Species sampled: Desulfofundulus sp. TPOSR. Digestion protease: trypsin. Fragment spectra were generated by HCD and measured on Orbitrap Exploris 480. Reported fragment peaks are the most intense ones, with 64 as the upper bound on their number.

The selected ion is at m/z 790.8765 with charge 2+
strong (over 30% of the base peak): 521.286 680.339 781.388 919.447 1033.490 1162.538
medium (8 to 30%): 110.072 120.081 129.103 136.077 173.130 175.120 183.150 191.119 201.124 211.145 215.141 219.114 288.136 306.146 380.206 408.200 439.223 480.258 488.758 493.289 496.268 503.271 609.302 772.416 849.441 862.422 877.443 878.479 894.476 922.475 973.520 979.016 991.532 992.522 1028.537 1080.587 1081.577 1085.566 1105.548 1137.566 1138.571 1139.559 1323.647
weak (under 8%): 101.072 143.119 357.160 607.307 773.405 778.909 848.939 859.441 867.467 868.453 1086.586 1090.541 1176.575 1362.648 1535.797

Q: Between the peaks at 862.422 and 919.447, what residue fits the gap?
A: The two peaks differ by 57.025; this matches glycine (G), residue mass 57.021.

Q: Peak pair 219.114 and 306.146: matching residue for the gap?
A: The interval measures 87.032 and matches serine (S), residue mass 87.032.

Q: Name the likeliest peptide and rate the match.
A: FASIENGPFDAWAR (0.90)

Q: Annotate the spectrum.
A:
y1 175.120
y4 503.271
y7 862.422
y8 919.447
y9 1033.490
y10 1162.538
y12 1362.648
b2 219.114
b3 306.146
b3-H2O 288.136
a2 191.119
immonium F 120.081
Probable co-eluting peptide: AAQHIPMQVNPATSHLFIVNPLTAESFAR, 4+, precursor 790.92. Ions: b4 408.200, y4 480.258, b5 521.286, y5 609.302, y6 680.339, y7 781.388, b8 877.443, y8 894.476, y9 991.532